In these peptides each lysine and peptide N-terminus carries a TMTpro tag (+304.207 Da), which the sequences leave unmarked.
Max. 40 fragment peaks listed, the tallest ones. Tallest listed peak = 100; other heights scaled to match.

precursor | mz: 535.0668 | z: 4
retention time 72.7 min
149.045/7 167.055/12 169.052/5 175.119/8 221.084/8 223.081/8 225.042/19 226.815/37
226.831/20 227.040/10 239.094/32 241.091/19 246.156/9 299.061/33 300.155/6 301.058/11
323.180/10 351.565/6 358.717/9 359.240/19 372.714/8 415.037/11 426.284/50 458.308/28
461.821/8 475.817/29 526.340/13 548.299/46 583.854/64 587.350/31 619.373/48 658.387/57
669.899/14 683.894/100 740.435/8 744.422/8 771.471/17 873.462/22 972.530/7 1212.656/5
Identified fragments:
175.119 y1
246.156 y2
359.240 y3
458.308 y4
587.350 y5
658.387 y6
771.471 y7
426.284 b2^2
475.817 b3^2
526.340 b4^2
583.854 b5^2
619.373 b6^2
683.894 b7^2
740.435 b8^2
300.155 int. AEV
Top hit: NKVTDAEIAEVLAR, probability 0.99
Modifications: only the fixed ones
Molecular formula: C81[13C]14H163N21[15N]4O29
Theoretical neutral mass: 2136.2400 Da
Mass error: -0.9 ppm
Backbone bonds with an ion: 12 of 13
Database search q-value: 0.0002
Residues whose order the peaks leave open: N1-K2

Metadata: The peptides result from digestion with trypsin. Mass spectrometer used: Orbitrap Fusion Lumos.